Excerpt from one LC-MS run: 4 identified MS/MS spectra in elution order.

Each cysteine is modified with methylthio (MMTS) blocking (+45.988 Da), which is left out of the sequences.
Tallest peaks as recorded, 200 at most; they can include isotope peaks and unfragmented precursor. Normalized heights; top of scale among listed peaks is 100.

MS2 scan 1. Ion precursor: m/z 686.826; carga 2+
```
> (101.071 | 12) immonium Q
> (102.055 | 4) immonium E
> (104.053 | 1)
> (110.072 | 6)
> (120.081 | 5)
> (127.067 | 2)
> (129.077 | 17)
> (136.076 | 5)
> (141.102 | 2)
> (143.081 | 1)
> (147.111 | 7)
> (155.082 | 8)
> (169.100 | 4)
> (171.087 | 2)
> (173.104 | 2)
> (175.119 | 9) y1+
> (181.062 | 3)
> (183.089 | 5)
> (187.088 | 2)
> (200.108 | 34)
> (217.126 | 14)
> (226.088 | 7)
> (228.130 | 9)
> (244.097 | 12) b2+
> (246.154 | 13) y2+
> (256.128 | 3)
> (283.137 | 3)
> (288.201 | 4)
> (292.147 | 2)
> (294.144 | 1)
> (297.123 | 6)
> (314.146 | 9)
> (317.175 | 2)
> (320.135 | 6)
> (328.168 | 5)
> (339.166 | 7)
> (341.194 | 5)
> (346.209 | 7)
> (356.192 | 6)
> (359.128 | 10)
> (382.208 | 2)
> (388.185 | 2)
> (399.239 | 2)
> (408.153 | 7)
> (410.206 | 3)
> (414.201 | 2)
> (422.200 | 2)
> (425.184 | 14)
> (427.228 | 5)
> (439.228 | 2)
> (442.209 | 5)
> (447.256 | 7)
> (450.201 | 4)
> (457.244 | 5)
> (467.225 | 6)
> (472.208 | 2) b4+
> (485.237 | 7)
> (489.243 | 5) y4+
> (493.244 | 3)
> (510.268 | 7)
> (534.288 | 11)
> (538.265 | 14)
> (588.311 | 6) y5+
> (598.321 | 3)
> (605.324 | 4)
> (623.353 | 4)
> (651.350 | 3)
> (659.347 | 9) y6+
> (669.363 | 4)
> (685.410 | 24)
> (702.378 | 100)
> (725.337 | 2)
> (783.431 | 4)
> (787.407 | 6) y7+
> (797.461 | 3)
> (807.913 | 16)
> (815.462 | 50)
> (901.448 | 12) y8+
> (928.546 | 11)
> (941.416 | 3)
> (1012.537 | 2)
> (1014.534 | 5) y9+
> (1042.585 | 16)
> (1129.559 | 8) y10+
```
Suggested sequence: NEDLNQAVQDAR
Conf.: 0.90
Calculated monoisotopic mass: 1371.6379 Da | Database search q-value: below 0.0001 | Observed mass: 1371.637 Da
Likely co-fragmented peptide: GAAQNIIPASTGAAK, charge 2, m/z 685.37; its peaks: y4+ 346.209, y5+ 447.256, y6+ 534.288, y7+ 605.324, y8+ 702.378, y9+ 815.462, y10+ 928.546, y11+ 1042.585

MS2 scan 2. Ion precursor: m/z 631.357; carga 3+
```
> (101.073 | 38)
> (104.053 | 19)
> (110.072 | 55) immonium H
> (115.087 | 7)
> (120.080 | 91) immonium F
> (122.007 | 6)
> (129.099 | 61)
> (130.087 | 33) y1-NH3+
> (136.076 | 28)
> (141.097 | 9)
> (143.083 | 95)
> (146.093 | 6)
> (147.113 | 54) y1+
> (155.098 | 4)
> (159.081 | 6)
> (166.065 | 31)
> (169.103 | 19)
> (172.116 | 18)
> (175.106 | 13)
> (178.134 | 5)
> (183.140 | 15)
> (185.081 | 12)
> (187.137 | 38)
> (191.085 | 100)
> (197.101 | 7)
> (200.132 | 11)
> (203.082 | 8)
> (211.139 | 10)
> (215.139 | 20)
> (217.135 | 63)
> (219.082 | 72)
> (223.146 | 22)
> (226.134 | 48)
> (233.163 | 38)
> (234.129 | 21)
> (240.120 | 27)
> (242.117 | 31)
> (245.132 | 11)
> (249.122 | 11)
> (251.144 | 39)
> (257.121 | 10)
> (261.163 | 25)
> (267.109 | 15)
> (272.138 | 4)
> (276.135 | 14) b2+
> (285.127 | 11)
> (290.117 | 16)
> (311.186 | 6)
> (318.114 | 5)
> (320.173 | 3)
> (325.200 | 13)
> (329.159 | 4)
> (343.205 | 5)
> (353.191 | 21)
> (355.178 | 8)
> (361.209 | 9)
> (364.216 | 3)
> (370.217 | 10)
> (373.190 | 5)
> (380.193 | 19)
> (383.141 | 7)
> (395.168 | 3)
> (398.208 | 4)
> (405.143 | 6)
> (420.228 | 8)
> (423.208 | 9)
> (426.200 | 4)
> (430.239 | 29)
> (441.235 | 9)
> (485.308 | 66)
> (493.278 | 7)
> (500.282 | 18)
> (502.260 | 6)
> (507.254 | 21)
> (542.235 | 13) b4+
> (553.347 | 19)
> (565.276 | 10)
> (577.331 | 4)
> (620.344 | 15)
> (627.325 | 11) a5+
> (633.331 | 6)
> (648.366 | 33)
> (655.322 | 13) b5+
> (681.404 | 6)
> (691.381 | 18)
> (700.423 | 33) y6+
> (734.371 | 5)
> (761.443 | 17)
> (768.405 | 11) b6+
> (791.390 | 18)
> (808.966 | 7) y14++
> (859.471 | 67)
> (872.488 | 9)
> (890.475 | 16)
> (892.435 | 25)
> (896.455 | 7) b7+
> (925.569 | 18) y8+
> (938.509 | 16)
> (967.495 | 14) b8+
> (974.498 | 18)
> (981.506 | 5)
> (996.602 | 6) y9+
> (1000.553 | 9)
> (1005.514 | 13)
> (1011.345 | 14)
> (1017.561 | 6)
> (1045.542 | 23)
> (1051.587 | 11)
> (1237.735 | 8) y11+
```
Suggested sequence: FQEHIIQAPKPLETIK
Conf.: 0.99
Calculated monoisotopic mass: 1891.0567 Da | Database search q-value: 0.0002 | Observed mass: 1891.049 Da

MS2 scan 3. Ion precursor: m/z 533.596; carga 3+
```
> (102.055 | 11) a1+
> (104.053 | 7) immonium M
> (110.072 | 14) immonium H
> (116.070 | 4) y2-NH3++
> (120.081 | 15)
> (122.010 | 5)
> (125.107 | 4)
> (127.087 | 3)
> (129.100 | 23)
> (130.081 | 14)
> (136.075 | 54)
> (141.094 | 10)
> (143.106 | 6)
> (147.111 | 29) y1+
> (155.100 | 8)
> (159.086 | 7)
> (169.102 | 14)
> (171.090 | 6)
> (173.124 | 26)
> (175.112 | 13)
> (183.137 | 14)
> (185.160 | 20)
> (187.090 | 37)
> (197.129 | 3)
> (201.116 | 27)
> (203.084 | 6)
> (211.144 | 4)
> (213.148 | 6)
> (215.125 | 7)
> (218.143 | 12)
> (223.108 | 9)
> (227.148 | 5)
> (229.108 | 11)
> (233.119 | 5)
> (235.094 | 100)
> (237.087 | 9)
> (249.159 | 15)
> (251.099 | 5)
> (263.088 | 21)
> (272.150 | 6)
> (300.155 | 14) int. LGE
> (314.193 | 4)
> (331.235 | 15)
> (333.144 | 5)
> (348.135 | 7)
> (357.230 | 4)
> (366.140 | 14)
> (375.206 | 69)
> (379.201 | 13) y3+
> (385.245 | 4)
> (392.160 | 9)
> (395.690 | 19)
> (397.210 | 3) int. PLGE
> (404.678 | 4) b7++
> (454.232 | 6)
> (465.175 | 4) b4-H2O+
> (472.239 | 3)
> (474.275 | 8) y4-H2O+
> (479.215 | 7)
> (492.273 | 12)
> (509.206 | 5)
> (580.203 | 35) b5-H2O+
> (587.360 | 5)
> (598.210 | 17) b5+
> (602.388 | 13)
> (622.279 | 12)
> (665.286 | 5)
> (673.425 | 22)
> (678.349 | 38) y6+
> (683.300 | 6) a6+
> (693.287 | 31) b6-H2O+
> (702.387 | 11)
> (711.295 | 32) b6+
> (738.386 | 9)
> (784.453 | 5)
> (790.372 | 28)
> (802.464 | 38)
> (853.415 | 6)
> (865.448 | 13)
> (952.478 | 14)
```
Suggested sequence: ESEHDLPLGEIMTK
Conf.: 0.90
Calculated monoisotopic mass: 1597.7658 Da | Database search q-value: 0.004 | Observed mass: 1597.766 Da

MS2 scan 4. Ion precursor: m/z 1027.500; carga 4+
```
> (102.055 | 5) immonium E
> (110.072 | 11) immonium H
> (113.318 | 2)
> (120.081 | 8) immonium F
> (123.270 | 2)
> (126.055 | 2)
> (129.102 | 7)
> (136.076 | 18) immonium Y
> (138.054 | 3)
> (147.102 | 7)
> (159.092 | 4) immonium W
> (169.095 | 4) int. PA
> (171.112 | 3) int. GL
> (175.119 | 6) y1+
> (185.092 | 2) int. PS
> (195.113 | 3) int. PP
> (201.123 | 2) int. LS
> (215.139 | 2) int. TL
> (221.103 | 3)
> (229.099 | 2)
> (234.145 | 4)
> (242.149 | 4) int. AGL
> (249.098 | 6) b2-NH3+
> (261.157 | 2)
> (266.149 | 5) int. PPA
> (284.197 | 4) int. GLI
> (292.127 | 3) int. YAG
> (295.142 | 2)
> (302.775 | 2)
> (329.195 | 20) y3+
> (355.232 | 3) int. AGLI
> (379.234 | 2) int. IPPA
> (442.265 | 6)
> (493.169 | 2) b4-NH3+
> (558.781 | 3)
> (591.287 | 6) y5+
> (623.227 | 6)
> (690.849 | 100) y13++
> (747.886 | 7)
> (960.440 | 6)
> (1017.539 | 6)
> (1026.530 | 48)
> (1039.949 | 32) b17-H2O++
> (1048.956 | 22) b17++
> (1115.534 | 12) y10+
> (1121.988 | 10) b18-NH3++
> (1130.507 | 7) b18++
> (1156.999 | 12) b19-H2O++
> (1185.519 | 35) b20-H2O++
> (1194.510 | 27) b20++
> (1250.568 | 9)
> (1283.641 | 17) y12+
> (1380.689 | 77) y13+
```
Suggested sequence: QHEDFVWLHDTLSETEEYAGLIIPPAPSKPDFDGPR
Conf.: 0.90
Calculated monoisotopic mass: 4105.9698 Da | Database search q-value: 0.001 | Observed mass: 4105.971 Da

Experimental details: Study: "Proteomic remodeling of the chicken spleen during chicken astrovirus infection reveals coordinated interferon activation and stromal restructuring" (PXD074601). The sample was obtained from Gallus gallus. Experimental condition: strain: specific-pathogen-free White Leghorn; material: spleen; time: 4 days post-infection. Proteolytic enzyme: trypsin. The instrument in this experiment was Q Exactive.